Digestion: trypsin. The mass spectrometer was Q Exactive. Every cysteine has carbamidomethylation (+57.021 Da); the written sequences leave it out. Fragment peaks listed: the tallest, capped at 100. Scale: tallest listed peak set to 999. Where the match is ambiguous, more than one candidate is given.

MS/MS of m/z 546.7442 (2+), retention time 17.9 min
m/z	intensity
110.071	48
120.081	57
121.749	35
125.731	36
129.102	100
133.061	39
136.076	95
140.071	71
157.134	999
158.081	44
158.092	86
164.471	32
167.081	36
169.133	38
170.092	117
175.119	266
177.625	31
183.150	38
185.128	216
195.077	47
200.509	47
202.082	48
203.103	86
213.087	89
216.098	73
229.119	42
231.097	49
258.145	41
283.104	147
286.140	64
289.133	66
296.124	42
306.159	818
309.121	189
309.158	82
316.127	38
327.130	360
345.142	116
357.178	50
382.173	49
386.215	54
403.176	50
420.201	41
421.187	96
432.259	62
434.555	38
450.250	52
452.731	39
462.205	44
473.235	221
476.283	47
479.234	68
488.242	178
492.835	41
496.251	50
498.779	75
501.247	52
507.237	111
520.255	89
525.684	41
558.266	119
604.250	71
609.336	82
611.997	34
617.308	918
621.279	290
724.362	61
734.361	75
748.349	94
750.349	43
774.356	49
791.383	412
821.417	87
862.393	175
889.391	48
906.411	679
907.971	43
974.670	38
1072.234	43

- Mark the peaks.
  [(617.308, "y5"), (306.159, "y2"), (327.130, "b3-H2O"), (175.119, "y1"), (862.393, "y7"), (345.142, "b3"), (421.187, "y3"), (748.349, "y6"), (213.087, "b2-H2O"), (520.255, "y4"), (158.092, "y1-NH3"), (203.103, "a2"), (309.158, "y5²⁺"), (289.133, "y2-NH3"), (403.176, "y3-H2O"), (231.097, "b2")]

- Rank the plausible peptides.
  ETNMPVDMR
P(correct): 99%
Next best: nothing close
Probably mixed in: AIDGLNSNMR, 2+, precursor 545.77. Ions: b2 185.128, b4 357.178, y3 420.201, y4 507.237, y5 621.279, y6 734.361, y7 791.383, y8 906.411